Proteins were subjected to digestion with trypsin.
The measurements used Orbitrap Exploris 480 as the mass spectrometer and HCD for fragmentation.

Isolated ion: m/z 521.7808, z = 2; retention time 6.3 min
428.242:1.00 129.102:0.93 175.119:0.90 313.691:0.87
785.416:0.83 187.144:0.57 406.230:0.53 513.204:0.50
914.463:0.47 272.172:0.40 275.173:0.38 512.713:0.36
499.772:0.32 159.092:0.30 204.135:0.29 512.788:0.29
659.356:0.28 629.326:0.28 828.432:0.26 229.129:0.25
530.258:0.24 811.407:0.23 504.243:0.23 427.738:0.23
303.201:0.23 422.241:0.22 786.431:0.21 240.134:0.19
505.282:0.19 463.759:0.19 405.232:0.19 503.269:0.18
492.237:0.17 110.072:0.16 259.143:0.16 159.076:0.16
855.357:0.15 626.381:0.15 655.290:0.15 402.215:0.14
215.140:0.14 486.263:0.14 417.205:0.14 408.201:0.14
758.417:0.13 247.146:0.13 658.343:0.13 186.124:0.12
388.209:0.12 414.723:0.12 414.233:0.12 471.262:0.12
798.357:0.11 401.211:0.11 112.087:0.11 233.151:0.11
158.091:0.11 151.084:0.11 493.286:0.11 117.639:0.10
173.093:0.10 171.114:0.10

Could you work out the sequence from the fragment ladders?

Precursor: m/z 521.7808; charge: 2+; neutral mass: 1041.547 Da.

y series (read from the C-terminus; start 19.018, water plus a proton):
y1 175.119: +156.101 = R
y2 272.172: +97.053 = P
y3 401.211: +129.039 = E
y4 530.258: +129.047 = E
y5 629.326: +99.068 = V
y(n) 785.416: +156.090 = maybe R, or G + V; order not shown
y(n) 914.463: +129.047 = E
Delta (MH+ - last y): 128.09 = K

Result: KE[156.090]VEEPR, incomplete where a mass is shown.

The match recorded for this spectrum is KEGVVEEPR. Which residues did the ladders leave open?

GV weighs 156.090, for the gap of 156.090.
Calculated mass 1041.545 Da; observed 1041.547 Da.

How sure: confident
What each peak is:
immonium R-17: 112.087
y1-17: 158.091
y1: 175.119
b2-18: 240.134
y2: 272.172
y3: 401.211
b4: 414.233
y4: 530.258
y5: 629.326
y7: 785.416
y8: 914.463